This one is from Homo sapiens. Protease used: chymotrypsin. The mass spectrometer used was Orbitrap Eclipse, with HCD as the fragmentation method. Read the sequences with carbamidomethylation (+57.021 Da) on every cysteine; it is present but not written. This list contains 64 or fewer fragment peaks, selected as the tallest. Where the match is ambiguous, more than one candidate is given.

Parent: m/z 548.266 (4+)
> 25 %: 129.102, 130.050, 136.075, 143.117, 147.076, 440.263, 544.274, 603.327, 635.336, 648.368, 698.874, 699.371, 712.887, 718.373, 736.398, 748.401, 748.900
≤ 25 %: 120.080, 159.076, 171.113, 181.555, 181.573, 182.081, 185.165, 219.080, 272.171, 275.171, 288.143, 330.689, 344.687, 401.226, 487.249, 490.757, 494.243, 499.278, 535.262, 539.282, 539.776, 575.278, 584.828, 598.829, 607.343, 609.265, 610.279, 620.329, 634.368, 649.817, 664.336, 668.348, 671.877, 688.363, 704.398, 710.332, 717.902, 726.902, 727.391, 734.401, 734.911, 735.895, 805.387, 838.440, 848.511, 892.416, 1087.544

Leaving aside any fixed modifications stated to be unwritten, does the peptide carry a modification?
No reportable modification.

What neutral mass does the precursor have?
In daltons, 2189.035, from (m/z − 1.00728) × 4.

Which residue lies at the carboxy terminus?
Arginine, symbol R.

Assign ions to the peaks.
y2+ at 272.171, y4+ at 440.263, y5+ at 603.327, y7+ at 805.387, y8+ at 892.416, b5+ at 575.278, b5++ at 288.143, b6+ at 688.363, b6++ at 344.687, b7++ at 401.226, b9++ at 487.249, b10+ at 1087.544, b10++ at 544.274, b12++ at 649.817, b10-H2O++ at 535.262, imm Y at 136.075

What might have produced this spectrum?
SGRHHIIGDNPNSSDYPAPR
P(correct): 99%

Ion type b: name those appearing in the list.
b5, b6, b7, b9, b10 and b12.

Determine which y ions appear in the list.
y2, y4, y5, y7 and y8.